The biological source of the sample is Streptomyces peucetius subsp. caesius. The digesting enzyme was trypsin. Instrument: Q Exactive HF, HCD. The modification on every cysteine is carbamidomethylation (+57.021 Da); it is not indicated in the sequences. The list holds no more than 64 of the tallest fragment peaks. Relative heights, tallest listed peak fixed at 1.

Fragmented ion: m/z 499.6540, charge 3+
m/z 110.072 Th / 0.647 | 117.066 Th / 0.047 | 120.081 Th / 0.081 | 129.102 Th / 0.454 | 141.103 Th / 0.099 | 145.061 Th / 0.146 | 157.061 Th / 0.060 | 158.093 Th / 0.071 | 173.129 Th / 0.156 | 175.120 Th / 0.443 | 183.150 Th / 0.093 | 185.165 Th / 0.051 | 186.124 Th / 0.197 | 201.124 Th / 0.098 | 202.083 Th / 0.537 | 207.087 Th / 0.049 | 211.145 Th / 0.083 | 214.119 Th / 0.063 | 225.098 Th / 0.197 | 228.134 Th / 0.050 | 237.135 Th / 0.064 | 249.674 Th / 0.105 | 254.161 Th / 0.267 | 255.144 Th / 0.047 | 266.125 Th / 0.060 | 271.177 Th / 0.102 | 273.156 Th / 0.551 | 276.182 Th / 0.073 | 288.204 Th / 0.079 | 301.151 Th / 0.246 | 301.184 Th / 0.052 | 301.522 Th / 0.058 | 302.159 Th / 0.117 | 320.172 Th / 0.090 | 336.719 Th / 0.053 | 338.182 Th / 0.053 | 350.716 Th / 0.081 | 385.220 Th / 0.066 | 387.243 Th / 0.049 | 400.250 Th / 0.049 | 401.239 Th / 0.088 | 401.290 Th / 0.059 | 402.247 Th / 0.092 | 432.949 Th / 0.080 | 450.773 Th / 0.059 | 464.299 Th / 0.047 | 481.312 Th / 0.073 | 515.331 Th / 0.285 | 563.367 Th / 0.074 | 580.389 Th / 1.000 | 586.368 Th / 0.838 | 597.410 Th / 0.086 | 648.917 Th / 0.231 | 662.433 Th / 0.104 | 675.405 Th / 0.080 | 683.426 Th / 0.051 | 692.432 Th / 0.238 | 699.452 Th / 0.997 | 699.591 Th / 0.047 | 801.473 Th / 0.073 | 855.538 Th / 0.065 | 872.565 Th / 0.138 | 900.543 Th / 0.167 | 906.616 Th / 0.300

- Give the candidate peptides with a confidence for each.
  LSHPRPLVVPILR
Reliability: very high
Also possible: -

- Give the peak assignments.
  580.39 y10++ | 110.07 immonium H | 175.12 y1 | 906.62 y8 | 692.43 y12++ | 648.92 y11++ | 900.54 b8 | 173.13 a2 | 249.67 y4++ | 662.43 internal PRPLVV | 271.18 y2-NH3 | 201.12 b2 | 320.17 b3-H2O | 401.24 b7++ | 597.41 y5 | 432.95 y11+++ | 288.20 y2 | 563.37 internal PRPLV | 801.47 b7 | 481.31 y4-NH3 | 158.09 y1-NH3 | 401.29 y3 | 450.77 b8++ | 338.18 b3 | 683.43 y12-H2O++ | 464.30 internal PRPL